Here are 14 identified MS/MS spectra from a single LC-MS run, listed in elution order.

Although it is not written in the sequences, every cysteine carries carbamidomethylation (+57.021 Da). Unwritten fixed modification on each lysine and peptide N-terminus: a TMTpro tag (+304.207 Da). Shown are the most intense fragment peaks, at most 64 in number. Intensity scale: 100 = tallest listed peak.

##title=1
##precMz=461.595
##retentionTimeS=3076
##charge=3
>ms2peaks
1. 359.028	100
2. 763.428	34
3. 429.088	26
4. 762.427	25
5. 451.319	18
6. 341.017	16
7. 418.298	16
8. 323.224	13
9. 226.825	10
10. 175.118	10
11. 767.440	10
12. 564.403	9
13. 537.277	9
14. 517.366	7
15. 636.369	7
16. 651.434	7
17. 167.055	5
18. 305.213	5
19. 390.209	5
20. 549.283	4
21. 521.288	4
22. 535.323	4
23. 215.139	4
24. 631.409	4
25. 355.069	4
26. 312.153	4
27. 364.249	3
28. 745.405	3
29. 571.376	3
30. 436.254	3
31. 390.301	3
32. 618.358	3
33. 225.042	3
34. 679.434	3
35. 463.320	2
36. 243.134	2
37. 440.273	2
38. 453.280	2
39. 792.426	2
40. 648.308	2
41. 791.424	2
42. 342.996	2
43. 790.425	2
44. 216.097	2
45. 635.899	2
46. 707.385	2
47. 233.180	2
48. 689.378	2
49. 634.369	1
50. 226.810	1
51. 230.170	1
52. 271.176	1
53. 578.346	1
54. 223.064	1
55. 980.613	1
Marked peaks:
y1: 175.118
whole tag: 305.213
y3: 390.209
a1: 390.301
b1: 418.298
b2: 517.366
y4: 537.277
b3: 631.409
y5-NH3: 648.308
Assignment: LVNSQFSQR - 0.90
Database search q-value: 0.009
Stretches of unproven order: S4-Q5, S7-Q8

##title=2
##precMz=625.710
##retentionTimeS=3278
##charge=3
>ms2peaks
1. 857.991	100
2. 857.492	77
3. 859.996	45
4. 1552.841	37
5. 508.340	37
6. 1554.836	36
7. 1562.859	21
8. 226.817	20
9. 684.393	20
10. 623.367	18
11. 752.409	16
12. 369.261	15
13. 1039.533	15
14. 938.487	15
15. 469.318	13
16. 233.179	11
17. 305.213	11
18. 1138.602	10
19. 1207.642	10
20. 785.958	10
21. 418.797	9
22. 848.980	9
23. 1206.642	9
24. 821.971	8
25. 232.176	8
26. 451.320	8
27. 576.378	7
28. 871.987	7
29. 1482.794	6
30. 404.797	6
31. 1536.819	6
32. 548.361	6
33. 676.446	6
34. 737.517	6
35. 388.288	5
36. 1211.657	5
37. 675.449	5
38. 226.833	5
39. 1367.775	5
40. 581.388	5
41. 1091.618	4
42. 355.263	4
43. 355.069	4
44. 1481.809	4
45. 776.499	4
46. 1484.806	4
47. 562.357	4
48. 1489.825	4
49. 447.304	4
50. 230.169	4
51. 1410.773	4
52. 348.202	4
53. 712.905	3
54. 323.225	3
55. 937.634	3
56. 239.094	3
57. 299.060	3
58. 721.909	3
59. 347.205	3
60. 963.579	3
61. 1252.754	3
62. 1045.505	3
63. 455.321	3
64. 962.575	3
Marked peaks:
whole tag: 305.213
b1 2+: 369.261
b2 2+: 418.797
y1: 451.320
b3 2+: 469.318
y2: 508.340
b4 2+: 562.357
y3: 623.367
b6 2+: 684.393
b7 2+: 712.905
b1: 737.517
y4: 752.409
b3: 937.634
y5: 938.487
y6: 1039.533
y7: 1138.602
b5: 1252.754
b6: 1367.775
Assignment: KVTWEDGK - 0.99
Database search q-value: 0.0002
Stretches of unproven order: none

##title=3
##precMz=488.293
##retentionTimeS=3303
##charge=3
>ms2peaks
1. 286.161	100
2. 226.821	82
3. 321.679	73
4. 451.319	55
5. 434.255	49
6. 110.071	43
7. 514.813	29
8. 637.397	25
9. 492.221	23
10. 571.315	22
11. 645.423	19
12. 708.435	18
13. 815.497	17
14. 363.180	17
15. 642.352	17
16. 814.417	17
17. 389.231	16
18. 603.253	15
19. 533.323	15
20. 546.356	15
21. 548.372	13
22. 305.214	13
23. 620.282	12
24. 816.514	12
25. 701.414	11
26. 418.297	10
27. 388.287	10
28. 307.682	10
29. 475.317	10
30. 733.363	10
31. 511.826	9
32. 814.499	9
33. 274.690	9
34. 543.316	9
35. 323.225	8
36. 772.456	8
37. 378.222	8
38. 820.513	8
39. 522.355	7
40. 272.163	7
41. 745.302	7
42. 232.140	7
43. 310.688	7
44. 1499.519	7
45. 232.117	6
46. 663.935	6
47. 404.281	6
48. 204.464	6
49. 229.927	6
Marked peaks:
imm. H: 110.071
b2 2+: 286.161
whole tag: 305.214
y2-NH3 2+: 310.688
b3 2+: 321.679
b4 2+: 378.222
b1: 434.255
y1: 451.319
a2: 543.316
b2: 571.315
y2: 637.397
b3: 642.352
y3: 708.435
Assignment: EHALAWK - 0.99
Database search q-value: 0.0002
Stretches of unproven order: none

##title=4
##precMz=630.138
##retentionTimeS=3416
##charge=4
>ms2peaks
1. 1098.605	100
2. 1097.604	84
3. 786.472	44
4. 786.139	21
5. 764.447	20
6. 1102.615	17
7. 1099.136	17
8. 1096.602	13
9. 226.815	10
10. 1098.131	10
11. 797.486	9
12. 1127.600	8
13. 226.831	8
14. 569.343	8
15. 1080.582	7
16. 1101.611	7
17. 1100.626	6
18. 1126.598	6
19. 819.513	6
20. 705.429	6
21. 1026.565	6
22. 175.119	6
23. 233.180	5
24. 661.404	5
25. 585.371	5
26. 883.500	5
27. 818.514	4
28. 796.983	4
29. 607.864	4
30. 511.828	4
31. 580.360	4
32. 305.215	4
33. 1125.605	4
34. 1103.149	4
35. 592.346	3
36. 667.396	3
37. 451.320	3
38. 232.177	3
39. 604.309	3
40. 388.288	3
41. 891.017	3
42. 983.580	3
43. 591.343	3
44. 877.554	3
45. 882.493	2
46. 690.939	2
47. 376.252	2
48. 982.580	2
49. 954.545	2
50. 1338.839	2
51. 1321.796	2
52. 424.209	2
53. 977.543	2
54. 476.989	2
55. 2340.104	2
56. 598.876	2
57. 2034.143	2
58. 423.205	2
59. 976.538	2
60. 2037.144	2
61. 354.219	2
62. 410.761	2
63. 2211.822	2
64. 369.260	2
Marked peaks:
whole tag: 305.215
b1 2+: 369.260
y1: 451.320
b4 2+: 511.828
b5 2+: 569.343
y2: 580.360
b8 3+: 585.371
y5 2+: 598.876
b7 2+: 661.404
y3: 667.396
y7 2+: 690.939
y4: 764.447
b8 2+: 877.554
y11 2+: 891.017
b7: 1321.796
Assignment: KGLDDLAKPSEK - 0.90
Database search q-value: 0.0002
Stretches of unproven order: G2-D4, L6-A7

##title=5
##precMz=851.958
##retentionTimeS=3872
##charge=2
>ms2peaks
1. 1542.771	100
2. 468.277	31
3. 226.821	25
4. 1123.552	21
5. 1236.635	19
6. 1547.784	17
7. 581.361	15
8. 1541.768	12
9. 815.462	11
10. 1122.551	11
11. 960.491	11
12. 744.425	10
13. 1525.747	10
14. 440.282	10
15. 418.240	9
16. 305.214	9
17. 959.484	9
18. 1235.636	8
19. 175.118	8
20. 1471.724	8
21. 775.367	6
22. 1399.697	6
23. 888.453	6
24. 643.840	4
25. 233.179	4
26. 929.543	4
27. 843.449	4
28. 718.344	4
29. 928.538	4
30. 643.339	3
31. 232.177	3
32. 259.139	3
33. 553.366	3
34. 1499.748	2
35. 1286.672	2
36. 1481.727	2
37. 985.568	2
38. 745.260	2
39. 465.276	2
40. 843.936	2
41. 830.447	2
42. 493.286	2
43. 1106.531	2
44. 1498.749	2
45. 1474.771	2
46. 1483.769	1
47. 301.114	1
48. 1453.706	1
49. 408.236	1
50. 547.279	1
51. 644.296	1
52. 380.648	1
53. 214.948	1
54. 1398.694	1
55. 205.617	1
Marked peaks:
y1: 175.118
y2-NH3: 259.139
internal-GNE: 301.114
whole tag: 305.214
y4: 418.240
a1: 440.282
b1: 468.277
y5: 547.279
a2: 553.366
b2: 581.361
y6-NH3: 644.296
y7: 718.344
b3: 744.425
y8: 775.367
b4: 815.462
precursor-NH3 2+: 843.449
y9: 888.453
b5: 928.538
b5 13C: 929.543
y10: 959.484
b6: 985.568
y11: 1122.551
y12: 1235.636
Assignment: YIYALGGNEAATR - 0.99
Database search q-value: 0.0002
Stretches of unproven order: G7-N8, A10-T12

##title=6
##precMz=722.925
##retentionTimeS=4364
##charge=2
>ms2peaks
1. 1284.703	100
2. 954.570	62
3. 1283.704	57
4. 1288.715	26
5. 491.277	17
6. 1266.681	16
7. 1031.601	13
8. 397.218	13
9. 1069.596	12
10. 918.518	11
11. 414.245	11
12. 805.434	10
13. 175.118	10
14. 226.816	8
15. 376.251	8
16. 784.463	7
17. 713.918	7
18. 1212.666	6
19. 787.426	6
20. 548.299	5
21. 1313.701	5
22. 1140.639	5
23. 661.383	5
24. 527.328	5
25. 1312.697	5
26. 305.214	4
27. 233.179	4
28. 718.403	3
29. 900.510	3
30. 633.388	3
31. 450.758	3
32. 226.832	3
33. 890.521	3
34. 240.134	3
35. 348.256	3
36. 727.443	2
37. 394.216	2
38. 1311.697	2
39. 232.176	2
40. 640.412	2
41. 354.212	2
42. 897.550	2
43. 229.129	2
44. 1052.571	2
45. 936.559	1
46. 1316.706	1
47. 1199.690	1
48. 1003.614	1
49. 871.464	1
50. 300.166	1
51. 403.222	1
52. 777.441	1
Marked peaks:
y1: 175.118
y2-NH3: 229.129
internal-PAA: 240.134
y3-NH3: 300.166
whole tag: 305.214
a1: 348.256
b1: 376.251
y4-NH3: 397.218
y4: 414.245
b2: 491.277
y5: 527.328
b3: 548.299
a4: 633.388
y6: 640.412
b4: 661.383
precursor-H2O 2+: 713.918
b5: 718.403
y7: 727.443
a6: 777.441
y8: 784.463
b6-H2O: 787.426
b6: 805.434
a7: 890.521
y9: 897.550
b7-H2O: 900.510
b7: 918.518
y10-H2O: 936.559
y10: 954.570
a8: 1003.614
b8: 1031.601
y11-NH3: 1052.571
y11: 1069.596
b10: 1199.690
Assignment: ADGIGSLLPAAR - 0.99
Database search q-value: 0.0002
Stretches of unproven order: P9-A10

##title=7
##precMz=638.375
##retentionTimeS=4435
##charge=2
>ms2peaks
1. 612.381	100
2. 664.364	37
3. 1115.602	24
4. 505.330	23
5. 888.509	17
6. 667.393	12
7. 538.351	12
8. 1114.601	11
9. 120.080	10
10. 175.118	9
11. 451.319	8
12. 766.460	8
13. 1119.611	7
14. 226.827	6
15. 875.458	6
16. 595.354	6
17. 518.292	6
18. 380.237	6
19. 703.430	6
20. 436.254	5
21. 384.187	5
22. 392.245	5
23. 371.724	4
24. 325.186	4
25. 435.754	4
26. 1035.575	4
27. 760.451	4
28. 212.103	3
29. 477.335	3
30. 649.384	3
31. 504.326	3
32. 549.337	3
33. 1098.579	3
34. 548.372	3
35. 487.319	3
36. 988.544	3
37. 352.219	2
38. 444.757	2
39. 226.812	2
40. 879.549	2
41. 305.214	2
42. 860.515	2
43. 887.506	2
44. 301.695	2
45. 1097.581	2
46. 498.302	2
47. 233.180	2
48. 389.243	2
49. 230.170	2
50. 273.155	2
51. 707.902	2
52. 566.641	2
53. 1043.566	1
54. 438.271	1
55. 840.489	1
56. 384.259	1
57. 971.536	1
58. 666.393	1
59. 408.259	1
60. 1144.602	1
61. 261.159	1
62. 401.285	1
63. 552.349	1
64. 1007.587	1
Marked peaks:
y1: 175.118
internal-PN: 212.103
whole tag: 305.214
internal-PNL: 325.186
y3-NH3: 384.259
y3: 401.285
a1: 408.259
b1: 436.254
internal-PNLL: 438.271
y4-NH3: 498.302
b2: 549.337
y5-NH3: 595.354
y5: 612.381
b3: 664.364
y7: 840.489
b5: 875.458
b6: 988.544
Assignment: MLDPNLLR - 0.99
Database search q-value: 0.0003
Stretches of unproven order: P4-N5
Probable second peptide in the scan: SIPTGQFLVESK (3+), giving y1 451.319, b2 505.330, y2 538.351, y3 667.393, b4 703.430, b5 760.451, y4 766.460, y5 879.549, b6 888.509, b7 1035.575

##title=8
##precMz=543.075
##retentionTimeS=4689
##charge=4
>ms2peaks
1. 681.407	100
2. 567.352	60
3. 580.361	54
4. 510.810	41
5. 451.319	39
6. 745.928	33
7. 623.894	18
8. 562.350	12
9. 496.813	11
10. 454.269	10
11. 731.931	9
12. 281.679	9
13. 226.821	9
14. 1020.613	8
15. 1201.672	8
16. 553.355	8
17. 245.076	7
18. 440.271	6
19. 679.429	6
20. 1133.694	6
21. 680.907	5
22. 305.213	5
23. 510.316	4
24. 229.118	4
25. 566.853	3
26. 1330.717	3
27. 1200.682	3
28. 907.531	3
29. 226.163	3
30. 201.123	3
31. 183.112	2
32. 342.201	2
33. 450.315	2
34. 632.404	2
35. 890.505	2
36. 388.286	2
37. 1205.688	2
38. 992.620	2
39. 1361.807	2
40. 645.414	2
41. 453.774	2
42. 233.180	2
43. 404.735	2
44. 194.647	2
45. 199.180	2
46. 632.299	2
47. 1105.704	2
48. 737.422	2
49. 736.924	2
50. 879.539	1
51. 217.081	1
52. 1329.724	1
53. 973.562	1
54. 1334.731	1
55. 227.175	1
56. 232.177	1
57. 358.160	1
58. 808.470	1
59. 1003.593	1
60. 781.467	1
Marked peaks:
internal-IL-CO: 199.180
internal-LD-CO: 201.123
internal-DE-CO: 217.081
y1 2+: 226.163
internal-IL: 227.175
internal-LD: 229.118
internal-DE: 245.076
y2-H2O 2+: 281.679
whole tag: 305.213
internal-LLD: 342.201
internal-LDE: 358.160
b4 2+: 404.735
y1: 451.319
b5 2+: 454.269
b6 2+: 510.810
y2-H2O: 562.350
b7 2+: 567.352
y2: 580.361
b8 2+: 623.894
y3: 679.429
b9 2+: 681.407
b10-H2O 2+: 736.924
b10-NH3 2+: 737.422
b10 2+: 745.928
a5: 879.539
b5-NH3: 890.505
b5: 907.531
a6: 992.620
b6-NH3: 1003.593
b6: 1020.613
a7: 1105.704
b7: 1133.694
b9: 1361.807
Assignment: RPYSVILLDEVEK - 0.99
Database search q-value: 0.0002
Stretches of unproven order: R1-S4

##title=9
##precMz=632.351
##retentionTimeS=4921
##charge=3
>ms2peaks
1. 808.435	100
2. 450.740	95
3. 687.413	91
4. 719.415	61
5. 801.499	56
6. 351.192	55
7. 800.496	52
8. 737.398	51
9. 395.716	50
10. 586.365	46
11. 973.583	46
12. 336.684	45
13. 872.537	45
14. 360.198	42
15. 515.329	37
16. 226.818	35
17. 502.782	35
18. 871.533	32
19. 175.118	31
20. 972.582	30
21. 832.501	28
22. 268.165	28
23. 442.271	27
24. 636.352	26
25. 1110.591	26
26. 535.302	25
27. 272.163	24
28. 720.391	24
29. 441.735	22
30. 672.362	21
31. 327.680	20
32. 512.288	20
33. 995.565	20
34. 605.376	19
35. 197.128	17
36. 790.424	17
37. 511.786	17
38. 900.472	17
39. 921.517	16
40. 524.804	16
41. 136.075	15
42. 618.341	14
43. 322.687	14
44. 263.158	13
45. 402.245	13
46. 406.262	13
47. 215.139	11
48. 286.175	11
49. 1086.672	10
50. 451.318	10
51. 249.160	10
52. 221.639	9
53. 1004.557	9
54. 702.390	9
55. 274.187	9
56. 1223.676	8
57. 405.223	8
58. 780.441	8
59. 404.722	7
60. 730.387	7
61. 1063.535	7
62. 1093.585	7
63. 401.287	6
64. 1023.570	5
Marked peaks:
imm. Y: 136.075
y1: 175.118
b1 2+: 221.639
b2-H2O 2+: 263.158
b2 2+: 272.163
b3-H2O 2+: 327.680
b3 2+: 336.684
y3: 401.287
b5-H2O 2+: 441.735
b1: 442.271
b5 2+: 450.740
a2: 515.329
y5: 605.376
b3: 672.362
y6-NH3: 702.390
y6: 719.415
y7: 832.501
b5: 900.472
y8: 995.565
b6: 1063.535
y9: 1110.591
y10: 1223.676
Assignment: HTEIDYINGFLLR - 0.99
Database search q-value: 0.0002
Stretches of unproven order: G9-F10
Probable second peptide in the scan: TETTALTAITALQVR (3+), giving y2 274.187, y3 402.245, b2 535.302, y5 586.365, b3 636.352, y6 687.413, b4 737.398, y7 800.496, b5 808.435, y8 871.533, b6 921.517, y9 972.582

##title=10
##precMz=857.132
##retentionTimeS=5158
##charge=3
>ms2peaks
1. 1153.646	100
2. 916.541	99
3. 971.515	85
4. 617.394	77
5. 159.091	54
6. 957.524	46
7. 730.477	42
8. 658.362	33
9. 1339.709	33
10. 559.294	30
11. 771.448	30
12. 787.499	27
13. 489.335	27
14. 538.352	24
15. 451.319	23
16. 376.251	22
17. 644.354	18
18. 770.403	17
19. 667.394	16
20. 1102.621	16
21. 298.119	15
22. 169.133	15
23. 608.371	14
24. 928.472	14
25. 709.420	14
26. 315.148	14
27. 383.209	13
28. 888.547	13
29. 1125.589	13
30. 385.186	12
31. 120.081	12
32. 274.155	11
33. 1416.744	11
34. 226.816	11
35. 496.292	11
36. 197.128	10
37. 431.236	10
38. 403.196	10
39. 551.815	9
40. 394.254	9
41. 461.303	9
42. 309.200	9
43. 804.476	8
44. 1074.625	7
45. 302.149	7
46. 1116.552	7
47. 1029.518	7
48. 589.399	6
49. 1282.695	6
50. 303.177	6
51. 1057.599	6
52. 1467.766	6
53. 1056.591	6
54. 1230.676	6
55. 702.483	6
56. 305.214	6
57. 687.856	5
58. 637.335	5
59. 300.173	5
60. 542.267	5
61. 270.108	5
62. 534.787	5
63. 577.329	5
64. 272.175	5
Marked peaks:
imm. W: 159.091
internal-PV-CO: 169.133
internal-PV: 197.128
internal-WL-CO: 272.175
internal-WL: 300.173
y2: 303.177
whole tag: 305.214
b1: 376.251
internal-PVW: 383.209
y3: 431.236
b2: 489.335
internal-PVWL: 496.292
y4-NH3: 542.267
y4: 559.294
y9 2+: 577.329
a3: 589.399
b3: 617.394
y5: 658.362
a4: 702.483
b4: 730.477
y6: 771.448
b5: 787.499
a6: 888.547
b6: 916.541
y7: 957.524
y8: 1056.591
y8 13C: 1057.599
a7: 1074.625
b7: 1102.621
y9: 1153.646
b8: 1230.676
y10: 1282.695
y11: 1339.709
b10: 1416.744
y12: 1467.766
Assignment: ALQIGEWQGEPVWLVQQQR - 0.99
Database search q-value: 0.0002
Stretches of unproven order: Q18-R19

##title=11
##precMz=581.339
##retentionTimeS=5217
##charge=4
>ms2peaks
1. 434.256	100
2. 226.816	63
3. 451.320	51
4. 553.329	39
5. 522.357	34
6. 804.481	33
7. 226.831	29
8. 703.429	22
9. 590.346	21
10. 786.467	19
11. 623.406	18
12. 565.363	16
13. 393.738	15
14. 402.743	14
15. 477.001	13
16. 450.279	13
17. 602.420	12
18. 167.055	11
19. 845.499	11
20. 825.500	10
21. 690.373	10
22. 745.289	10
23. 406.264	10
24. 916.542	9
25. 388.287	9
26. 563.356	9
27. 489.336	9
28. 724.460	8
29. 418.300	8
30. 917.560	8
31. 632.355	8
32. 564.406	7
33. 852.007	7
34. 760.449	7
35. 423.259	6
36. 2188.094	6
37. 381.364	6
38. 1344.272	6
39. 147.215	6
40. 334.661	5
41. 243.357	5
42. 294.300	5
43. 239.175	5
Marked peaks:
b1: 418.300
y1: 451.320
b2: 489.336
y2: 565.363
b3: 602.420
b6: 845.499
b7: 916.542
Assignment: LAIAGDAIAIDMAQVNK - 0.90
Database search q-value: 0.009
Stretches of unproven order: A4-D6, I8-V15

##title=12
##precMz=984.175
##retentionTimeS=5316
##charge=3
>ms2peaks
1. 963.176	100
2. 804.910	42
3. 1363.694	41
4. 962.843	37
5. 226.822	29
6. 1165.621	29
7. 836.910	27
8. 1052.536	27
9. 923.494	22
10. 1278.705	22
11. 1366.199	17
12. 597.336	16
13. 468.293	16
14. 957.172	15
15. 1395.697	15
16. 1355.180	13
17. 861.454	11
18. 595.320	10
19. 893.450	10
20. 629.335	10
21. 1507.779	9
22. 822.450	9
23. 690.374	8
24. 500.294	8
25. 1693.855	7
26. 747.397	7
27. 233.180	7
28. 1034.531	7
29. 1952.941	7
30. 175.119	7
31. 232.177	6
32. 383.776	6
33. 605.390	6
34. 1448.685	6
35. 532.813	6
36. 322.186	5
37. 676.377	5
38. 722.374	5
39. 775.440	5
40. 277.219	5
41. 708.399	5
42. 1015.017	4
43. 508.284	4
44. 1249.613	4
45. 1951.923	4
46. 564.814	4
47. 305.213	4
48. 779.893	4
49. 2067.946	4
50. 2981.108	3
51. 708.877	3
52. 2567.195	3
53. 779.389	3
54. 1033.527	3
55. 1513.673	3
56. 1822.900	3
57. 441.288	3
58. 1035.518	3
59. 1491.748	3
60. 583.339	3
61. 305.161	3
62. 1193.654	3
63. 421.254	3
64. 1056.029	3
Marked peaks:
y1: 175.119
y2-NH3: 305.161
whole tag: 305.213
y2: 322.186
y3: 421.254
b3 2+: 500.294
y4: 508.284
b4 2+: 564.814
y5: 595.320
b5 2+: 629.335
y6: 708.399
b6 2+: 722.374
b7 2+: 779.389
b7 2+ 13C: 779.893
y7: 822.450
b8 2+: 836.910
b9 2+: 893.450
y8: 923.494
precursor-CH4SO 3+: 962.843
precursor-CH4SO 3+ 13C: 963.176
y9-H2O: 1034.531
y9-NH3: 1035.518
y9: 1052.536
b12-H2O 2+: 1056.029
y10: 1165.621
y11: 1278.705
y13: 1507.779
y14: 1693.855
y15: 1822.900
y16: 1951.923
y16 13C: 1952.941
Assignment: M(ox)KDEEWNDIIETNLSSVFR - 0.99
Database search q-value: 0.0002
Stretches of unproven order: M1-D3

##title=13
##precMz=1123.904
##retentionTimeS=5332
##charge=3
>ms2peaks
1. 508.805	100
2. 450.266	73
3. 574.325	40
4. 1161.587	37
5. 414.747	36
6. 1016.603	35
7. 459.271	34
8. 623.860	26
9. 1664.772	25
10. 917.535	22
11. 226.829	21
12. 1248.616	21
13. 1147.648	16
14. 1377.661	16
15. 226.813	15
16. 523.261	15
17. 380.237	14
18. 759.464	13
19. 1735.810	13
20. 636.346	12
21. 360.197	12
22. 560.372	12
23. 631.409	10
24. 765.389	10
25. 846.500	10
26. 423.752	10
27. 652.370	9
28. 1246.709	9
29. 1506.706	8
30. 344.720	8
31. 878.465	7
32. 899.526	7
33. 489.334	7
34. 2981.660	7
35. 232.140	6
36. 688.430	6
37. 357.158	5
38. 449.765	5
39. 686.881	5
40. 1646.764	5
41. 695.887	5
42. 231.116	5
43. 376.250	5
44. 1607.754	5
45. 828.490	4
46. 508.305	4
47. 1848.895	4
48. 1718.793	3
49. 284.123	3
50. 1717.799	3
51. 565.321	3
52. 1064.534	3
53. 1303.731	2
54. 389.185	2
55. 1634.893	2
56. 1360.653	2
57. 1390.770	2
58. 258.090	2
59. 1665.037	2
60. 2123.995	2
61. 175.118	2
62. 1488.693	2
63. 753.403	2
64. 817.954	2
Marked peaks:
y1: 175.118
internal-VM: 231.116
y2: 232.140
internal-PGE: 284.123
y3: 360.197
b1: 376.250
internal-SAVM: 389.185
b2: 489.334
y4: 523.261
b3: 560.372
b4: 631.409
y5: 636.346
b5: 688.430
b6: 759.464
y6: 765.389
b7-H2O: 828.490
b7: 846.500
y7: 878.465
b8-H2O: 899.526
b8: 917.535
b9: 1016.603
y9: 1064.534
b10: 1147.648
y10: 1161.587
b11: 1246.709
y11: 1248.616
b12: 1303.731
y12: 1377.661
b13: 1390.770
y13-H2O: 1488.693
y13: 1506.706
y14: 1607.754
b15: 1634.893
y15-H2O: 1646.764
y15: 1664.772
y16-H2O: 1717.799
y16-NH3: 1718.793
y16: 1735.810
y17: 1848.895
y20: 2123.995
Assignment: AIAAGASAVMVGSMLAGTEESPGEIELYQGR - 0.99
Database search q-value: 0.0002
Stretches of unproven order: G23-E24

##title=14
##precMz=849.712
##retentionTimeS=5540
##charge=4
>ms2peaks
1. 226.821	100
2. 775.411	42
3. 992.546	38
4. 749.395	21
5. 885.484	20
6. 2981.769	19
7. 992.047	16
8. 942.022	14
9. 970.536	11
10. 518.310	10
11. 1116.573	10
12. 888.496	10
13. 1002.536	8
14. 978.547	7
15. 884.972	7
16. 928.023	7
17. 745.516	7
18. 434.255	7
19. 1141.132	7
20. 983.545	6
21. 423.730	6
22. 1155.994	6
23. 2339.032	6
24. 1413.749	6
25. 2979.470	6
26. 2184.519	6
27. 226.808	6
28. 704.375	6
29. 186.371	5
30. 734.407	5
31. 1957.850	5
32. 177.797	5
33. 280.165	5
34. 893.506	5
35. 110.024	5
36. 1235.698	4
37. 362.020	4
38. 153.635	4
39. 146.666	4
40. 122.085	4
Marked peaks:
b1: 434.255
y4: 518.310
y6: 704.375
b4: 749.395
y7: 775.411
b13 2+: 884.972
y8: 888.496
b15 2+: 992.047
b15 2+ 13C: 992.546
y9: 1002.536
y10: 1116.573
y13: 1413.749
Assignment: ESIDPIEAVRPAWLTPTVNNIAADLMVR - 0.90
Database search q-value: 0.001
Stretches of unproven order: S2-D4, P5-W13, L14-T15, P16-V18, A23-D24, L25-R28

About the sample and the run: The protease here was trypsin. Acquired on Orbitrap Fusion Lumos.